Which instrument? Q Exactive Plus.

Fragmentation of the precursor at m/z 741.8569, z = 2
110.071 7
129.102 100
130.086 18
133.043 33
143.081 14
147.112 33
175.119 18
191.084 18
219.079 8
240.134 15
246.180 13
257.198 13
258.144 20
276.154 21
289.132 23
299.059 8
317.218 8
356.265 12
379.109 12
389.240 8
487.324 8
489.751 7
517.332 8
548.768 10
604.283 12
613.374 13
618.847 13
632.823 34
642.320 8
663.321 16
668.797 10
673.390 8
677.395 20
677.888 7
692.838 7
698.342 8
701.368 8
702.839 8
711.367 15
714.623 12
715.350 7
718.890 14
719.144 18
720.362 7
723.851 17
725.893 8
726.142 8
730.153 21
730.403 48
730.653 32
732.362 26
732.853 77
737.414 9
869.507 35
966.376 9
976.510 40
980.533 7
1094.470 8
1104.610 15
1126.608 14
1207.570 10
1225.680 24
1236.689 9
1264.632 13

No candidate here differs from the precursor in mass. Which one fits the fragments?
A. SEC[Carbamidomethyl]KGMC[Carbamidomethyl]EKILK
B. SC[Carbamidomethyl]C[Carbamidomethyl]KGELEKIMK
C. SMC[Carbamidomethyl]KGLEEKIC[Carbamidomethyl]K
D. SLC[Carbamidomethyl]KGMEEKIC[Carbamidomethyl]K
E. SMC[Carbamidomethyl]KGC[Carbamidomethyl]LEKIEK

E, sequence SMC[Carbamidomethyl]KGC[Carbamidomethyl]LEKIEK. Matching b and y ions: 4 for A, 3 for B, 9 for C, 3 for D and 16 for E.

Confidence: 0.99
Annotated peaks:
129.102  y1-H2O
130.086  y1-NH3
133.043  imm(C(cam))
147.112  y1
191.084  a2
219.079  b2
258.144  y2-H2O
276.154  y2
379.109  b3
389.240  y3
517.332  y4
604.283  b10++
632.823  y10++
668.797  b11++
698.342  y11++
732.853  precursor-H2O++
966.376  b8
976.510  y8
1094.470  b9
1104.610  y9
1207.570  b10
1264.632  y10